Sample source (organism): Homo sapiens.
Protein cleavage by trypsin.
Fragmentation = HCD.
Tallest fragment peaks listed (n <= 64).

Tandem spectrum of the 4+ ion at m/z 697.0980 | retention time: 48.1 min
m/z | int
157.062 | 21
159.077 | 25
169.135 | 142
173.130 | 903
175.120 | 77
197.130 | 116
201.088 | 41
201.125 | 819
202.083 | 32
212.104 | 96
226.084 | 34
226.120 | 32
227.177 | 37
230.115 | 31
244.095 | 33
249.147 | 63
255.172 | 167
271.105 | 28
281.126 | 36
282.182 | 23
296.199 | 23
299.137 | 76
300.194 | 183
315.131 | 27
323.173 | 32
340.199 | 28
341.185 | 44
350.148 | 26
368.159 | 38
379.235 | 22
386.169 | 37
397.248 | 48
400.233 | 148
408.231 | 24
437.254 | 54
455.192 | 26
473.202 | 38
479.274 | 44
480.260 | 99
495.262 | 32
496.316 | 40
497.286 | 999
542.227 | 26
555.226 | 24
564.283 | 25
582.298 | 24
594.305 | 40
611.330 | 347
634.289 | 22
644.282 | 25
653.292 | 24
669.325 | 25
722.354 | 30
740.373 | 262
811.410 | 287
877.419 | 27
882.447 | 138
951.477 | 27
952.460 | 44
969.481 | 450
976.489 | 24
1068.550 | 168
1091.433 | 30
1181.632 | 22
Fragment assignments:
y1: 175.120
y3: 400.233
y4: 497.286
y4^2: 249.147
y5: 611.330
y6: 740.373
y7: 811.410
y8: 882.447
y9: 969.481
y10: 1068.550
y11: 1181.632
b2: 201.125
b3: 300.194
b4: 397.248
b5: 496.316
y4-H2O: 479.274
y4-NH3: 480.260
y5-NH3: 594.305
y9-NH3: 952.460
b3-H2O: 282.182
b4-H2O: 379.235
b10-NH3: 951.477
a2: 173.130
int. SA: 159.077
int. VP-CO: 169.135
int. VP: 197.130
int. AE: 201.088
int. NS: 202.083
int. PN: 212.104
int. EN-H2O: 226.084
int. PQ: 226.120
int. SAA: 230.115
int. EN: 244.095
int. PNS-H2O: 281.126
int. VPV: 296.199
int. PNS: 299.137
int. AEN: 315.131
int. PPQ: 323.173
int. PNSS: 386.169
int. PNSSS: 473.202
int. PVPNS: 495.262
Sequence: SLVPVPNSSSSSSSSNSLVSAAENPPQR
Posterior probability: 99%
Molecular formula: C114H189N35O46; Mass error: +3.7 ppm; Intensity explained: 88%; Backbone bonds with an ion: 14 of 27; Observed mass: 2784.363 Da